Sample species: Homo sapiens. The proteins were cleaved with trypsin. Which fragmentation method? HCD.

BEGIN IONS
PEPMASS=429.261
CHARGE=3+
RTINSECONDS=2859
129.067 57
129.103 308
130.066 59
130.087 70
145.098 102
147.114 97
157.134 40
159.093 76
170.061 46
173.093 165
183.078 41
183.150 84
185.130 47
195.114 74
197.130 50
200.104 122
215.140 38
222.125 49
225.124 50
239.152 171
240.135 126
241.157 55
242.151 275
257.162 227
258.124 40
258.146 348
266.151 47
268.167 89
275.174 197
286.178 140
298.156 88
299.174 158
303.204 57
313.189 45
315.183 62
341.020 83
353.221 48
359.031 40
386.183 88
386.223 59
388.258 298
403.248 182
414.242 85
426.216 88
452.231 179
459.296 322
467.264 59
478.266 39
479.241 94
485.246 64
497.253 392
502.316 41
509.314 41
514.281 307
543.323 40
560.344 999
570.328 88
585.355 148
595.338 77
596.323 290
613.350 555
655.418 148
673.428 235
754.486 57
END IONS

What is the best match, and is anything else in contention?
KWAQVLTALQK
Probability correct: 99%

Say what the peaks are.
560.344: y5, 613.350: b5, 497.253: b4-NH3, 258.146: y2-NH3, 459.296: y4, 129.103: y1-H2O, 514.281: b4, 388.258: y3, 596.323: b5-NH3, 242.151: int LQ, 673.428: y6, 257.162: y2-H2O, 275.174: y2, 173.093: int TA, 299.174: int AQV, 585.355: a5, 655.418: y6-H2O, 286.178: int LTA, 200.104: int AQ, 145.098: int TA-CO, 147.114: y1, 268.167: int LTA-H2O, 386.183: int WAQ, 298.156: b2-NH3, 414.242: b7++, 595.338: b5-H2O, 159.093: imm(W), 130.087: y1-NH3, 315.183: b2, 386.223: b3, 754.486: y7-H2O, 197.130: int LT-H2O, 185.130: int AL, 313.189: int ALQ, 157.134: int AL-CO, 258.124: int WA, 543.323: y5-NH3, 215.140: int LT

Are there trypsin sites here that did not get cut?
1 altogether: after K1.

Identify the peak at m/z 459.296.
Identity of m/z 459.296: y4 - the last 4 residues (ALQK), charge 1+.

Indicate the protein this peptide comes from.
TBC1 domain family member 14 (TBC1D14, Q9P2M4), residues 669 to 679.